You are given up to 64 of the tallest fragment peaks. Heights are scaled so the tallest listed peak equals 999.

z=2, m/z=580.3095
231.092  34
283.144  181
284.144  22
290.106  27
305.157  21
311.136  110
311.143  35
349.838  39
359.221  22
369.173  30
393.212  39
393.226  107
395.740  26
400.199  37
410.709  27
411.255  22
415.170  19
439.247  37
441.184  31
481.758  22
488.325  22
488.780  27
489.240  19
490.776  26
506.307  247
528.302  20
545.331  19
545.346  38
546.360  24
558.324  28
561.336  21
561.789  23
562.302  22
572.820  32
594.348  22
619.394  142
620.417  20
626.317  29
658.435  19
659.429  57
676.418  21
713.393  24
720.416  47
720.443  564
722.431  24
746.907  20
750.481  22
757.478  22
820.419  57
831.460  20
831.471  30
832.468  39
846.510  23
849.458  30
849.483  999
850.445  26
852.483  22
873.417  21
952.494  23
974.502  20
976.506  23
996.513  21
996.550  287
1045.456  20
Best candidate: YFETLLAFR (prob. 99%)
Modifications: none | Monoisotopic mass: 1158.6073 Da | Matched intensity: 67% | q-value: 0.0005 | Protein: Ribulose bisphosphate carboxylase large chain (NEF87_003640, A0ABY6HV16) | Location: 480-488 | Species: Candidatus Lokiarchaeum | Order not fixed by the main ion series: A7-R9
Interpreted peaks: {"y3": 393.226, "y4": 506.307, "y5": 619.394, "y6": 720.443, "y7": 849.483, "y8": 996.550, "b2": 311.136, "y2-NH3": 305.157, "y7-H2O": 831.471, "y7-NH3": 832.468, "b7-H2O": 820.419, "a2": 283.144}

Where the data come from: The sample derives from Candidatus Lokiarchaeum ossiferum. Conditions of this sample: material: formaldehyde-crosslinked cell lysate; treatment: IgG beads (control); extract: immunoprecipitation, on-bead digest. Protease used: trypsin. The mass spectrometer was timsTOF HT.